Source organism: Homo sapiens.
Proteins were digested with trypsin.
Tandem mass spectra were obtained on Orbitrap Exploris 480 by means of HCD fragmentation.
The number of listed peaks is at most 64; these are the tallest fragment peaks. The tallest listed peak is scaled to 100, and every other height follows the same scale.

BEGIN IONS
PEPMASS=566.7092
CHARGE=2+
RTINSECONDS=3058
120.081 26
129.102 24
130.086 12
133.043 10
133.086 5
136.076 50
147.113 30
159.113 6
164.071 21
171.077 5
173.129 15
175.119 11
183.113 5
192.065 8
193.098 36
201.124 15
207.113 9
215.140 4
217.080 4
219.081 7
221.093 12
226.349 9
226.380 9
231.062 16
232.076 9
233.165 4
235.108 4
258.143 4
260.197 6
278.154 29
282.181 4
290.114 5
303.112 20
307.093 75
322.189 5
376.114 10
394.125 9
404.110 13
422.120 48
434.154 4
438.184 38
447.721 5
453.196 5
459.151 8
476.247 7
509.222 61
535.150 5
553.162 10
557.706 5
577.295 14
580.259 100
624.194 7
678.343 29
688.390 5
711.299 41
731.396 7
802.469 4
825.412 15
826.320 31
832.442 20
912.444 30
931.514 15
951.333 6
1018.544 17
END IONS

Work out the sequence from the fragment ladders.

The precursor at m/z 566.7092 with charge 2+ has a neutral mass of 1131.404 Da.

y-ion series, C-terminus onward, starting at 19.018 (water plus a proton):
y1 147.113: +128.095 = K
y2 278.154: +131.041 = M
y3 438.184: +160.030 = C(+57.02)
y4 509.222: +71.038 = A
y5 580.259: +71.037 = A
y6 711.299: +131.040 = M
y7 826.320: +115.021 = D
Subtract the last y ion from the whole peptide (MH+): 306.09 = an unresolved gap

b ions, from the N-terminus, starting at a proton (1.007):
b1 192.065: +191.058 = Y with the terminal +27.99
b2 307.093: +115.028 = D
b3 422.120: +115.027 = D
b4 553.162: +131.042 = M
b5 624.194: +71.032 = A

For the matched peptide, (fo)-YDDMAAC(cam)MK, the calculated mass is 1131.404 Da.

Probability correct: 0.85
Interpreted peaks: y1-H2O at 129.102, y1-NH3 at 130.086, imm C(cam) at 133.043, imm Y at 136.076, y1 at 147.113, a1 at 164.071, b1 at 192.065, internal DD at 231.062, internal AC(cam) at 232.076, y2 at 278.154, internal AAC(cam) at 303.112, b2 at 307.093, a3 at 394.125, b3-H2O at 404.110, b3 at 422.120, internal MAAC(cam) at 434.154, y3 at 438.184, y4 at 509.222, b4-H2O at 535.150, b4 at 553.162, parent-H2O²⁺ at 557.706, y5 at 580.259, b5 at 624.194, y6 at 711.299, y7 at 826.320